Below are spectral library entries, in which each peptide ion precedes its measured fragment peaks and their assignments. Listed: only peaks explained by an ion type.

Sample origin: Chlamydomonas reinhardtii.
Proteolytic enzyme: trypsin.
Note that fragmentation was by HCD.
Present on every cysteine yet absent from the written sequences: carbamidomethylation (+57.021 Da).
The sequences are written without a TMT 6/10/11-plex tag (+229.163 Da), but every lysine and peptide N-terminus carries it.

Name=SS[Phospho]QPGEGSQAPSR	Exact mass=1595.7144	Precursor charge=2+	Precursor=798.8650
#mass	Rel. Int.	label
112.087	8	Imm-R-NH3
158.092	7	y1-NH3
175.118	30	y1
230.170	70	whole tag
289.206	10	a1
317.201	32	b1
342.177	33	y3-NH3
359.203	24	y3
386.222	49	b2-H3PO4
430.239	12	y4
514.281	52	b3-H3PO4
702.351	42	y7
749.874	100	prec-H3PO4++
985.466	85	y10
1095.519	7	y11-H2O
1113.525	13	y11
1182.543	34	y12-H3PO4
1324.617	8	b12-H3PO4
//
Match probability: 99%

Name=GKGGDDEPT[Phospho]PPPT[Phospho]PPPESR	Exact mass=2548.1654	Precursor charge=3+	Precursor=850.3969
#mass	Rel. Int.	label
175.118	8	y1
195.112	5	PP internal
230.169	11	whole tag
262.149	13	y2
437.262	22	b5++
488.243	4	y4
494.774	66	b6++
528.774	8	y10-H3PO4++
559.295	33	b7++
585.296	12	y5
607.822	8	b8++
649.340	56	b9-H3PO4++
664.340	5	y6-H2O
665.326	5	y6-NH3
682.349	100	y6
697.865	9	b10-H3PO4++
765.386	7	y7-H3PO4
862.439	12	y8-H3PO4
959.491	7	y9-H3PO4
988.540	25	b6
1056.543	20	y10-H3PO4
1117.585	16	b7
1297.673	18	b9-H3PO4
//
Match probability: 99%

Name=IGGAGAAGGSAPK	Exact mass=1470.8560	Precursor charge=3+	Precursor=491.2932
#mass	Rel. Int.	label
230.169	100	whole tag
315.257	9	a1
343.253	12	b1
376.274	86	y1
400.273	12	b2
455.315	14	y2-H2O
457.295	43	b3
500.337	24	a4
528.332	32	b4
585.353	85	b5
628.396	17	a6
656.389	25	b6
//
Match probability: 99%

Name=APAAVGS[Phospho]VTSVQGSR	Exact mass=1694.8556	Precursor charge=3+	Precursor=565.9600
#mass	Rel. Int.	label
112.086	11	Imm-R-NH3
158.092	8	y1-NH3
175.118	28	y1
230.169	44	whole tag
273.211	9	a1
301.206	27	b1
319.170	11	y3
430.202	5	y4-NH3
447.228	20	y4
469.295	28	b3
512.337	14	a4
540.331	100	b4
546.298	14	y5
611.406	5	a5
633.328	23	y6
639.399	21	b5
696.424	3	b6
734.376	46	y7
765.442	23	b7-H3PO4
833.444	3	y8
959.481	14	y10-H3PO4
//
Match probability: 99%

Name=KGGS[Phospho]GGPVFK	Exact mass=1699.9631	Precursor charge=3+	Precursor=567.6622
#mass	Rel. Int.	label
230.169	43	whole tag
351.237	10	b3++
376.274	20	y1
385.748	19	b4-H3PO4++
414.259	7	b5-H3PO4++
442.769	21	b6-H3PO4++
491.294	6	b7-H3PO4++
523.341	29	y2
535.000	100	prec-H3PO4+++
540.829	14	b8-H3PO4++
614.366	5	b9-H3PO4++
622.410	5	y3
719.462	10	y4
833.504	7	y6
884.532	7	b6-H3PO4
902.531	4	y7-H3PO4
//
Match probability: 99%